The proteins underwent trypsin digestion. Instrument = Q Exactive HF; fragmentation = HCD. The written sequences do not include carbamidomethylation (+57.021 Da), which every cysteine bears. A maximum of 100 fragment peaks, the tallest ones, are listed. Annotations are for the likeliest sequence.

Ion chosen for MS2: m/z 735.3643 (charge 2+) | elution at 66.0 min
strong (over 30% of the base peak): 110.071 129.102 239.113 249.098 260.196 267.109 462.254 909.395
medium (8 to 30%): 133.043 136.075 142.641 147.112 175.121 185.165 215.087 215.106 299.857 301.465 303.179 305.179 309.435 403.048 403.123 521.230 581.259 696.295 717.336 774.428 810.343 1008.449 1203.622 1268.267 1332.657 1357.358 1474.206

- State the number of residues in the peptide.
  13 residues long.

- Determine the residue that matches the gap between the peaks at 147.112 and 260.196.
  Observed 113.084, residue mass 113.084, matched to leucine or isoleucine (L/I).

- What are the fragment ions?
  y1 (147.112) | y2 (260.196) | y4 (462.254) | y7 (774.428) | y11 (1203.622) | y12 (1332.657) | b2 (267.109) | b5 (581.259) | b6 (696.295) | b7 (810.343) | b8 (909.395) | y1-18 (129.102) | b2-18 (249.098) | a2 (239.113) | Imm-H (110.071)

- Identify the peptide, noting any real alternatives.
  HESQVDNVVSDLK - high

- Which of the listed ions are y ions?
  y1, y2, y4, y7, y11 and y12.

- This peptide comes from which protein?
  Receptor expression-enhancing protein (REEP5, A0A8D1IBS3), residues 148 to 160; it is shared, with other genes numbering 3.

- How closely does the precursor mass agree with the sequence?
  Expected m/z 735.3652; deviation -1.2 ppm.

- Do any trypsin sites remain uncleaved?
  Missed cleavages: none.